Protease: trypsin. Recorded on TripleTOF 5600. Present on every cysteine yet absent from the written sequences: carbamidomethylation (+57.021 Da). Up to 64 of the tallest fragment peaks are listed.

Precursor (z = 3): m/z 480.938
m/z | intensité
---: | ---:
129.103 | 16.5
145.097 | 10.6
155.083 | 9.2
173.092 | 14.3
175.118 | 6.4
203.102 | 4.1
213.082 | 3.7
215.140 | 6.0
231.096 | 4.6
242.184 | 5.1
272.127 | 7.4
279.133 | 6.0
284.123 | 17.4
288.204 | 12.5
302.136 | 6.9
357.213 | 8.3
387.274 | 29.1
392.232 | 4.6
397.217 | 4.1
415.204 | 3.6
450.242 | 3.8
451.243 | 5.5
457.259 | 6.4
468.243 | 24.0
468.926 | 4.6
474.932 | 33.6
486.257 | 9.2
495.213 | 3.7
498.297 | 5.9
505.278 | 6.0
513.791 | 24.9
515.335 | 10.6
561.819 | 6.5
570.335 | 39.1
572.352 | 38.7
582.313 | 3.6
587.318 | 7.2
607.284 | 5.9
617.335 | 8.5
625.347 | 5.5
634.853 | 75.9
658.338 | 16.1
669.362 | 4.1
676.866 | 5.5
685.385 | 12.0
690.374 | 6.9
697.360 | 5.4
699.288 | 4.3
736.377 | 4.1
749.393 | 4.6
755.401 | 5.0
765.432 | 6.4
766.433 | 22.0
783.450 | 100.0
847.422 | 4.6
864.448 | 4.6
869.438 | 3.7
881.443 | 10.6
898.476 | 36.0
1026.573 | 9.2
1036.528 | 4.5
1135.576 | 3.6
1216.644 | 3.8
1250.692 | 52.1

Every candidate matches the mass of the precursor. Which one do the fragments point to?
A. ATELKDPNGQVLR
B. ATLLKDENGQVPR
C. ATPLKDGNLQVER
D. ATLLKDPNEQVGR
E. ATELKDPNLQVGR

A: ATELKDPNGQVLR. For the b and y ions, the match counts are 18 for A, 4 for B, 4 for C, 4 for D and 15 for E.

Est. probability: 99%
Annotation:
y1 +R	175.118
y2 +L	288.204
y3 +V	387.274
y4 +Q	515.335
y5 +G	572.352
y7 +PN	783.450
y7 2+	392.232
y8 +D	898.476
y9 +K	1026.573
y9 2+	513.791
y10 2+ +L	570.335
y11 2+ +E	634.853
y12 2+ +T	685.385
b2 +AT	173.092
b3 +E	302.136
b6 +LKD	658.338
b7 +P	755.401
b8 +N	869.438
y4-NH3	498.297
y6-NH3	669.362
y7-NH3	766.433
y8-NH3	881.443
y9-NH3 2+	505.278
y10-NH3 2+	561.819
y11-H2O	1250.692
y12-NH3 2+	676.866
b2-H2O	155.083
b3-H2O	284.123
b11-H2O	1135.576
a2	145.097
precursor-H2O 3+	474.932
int. TE-CO	203.102
int. TE	231.096
int. LKD	357.213
int. ELKD	486.257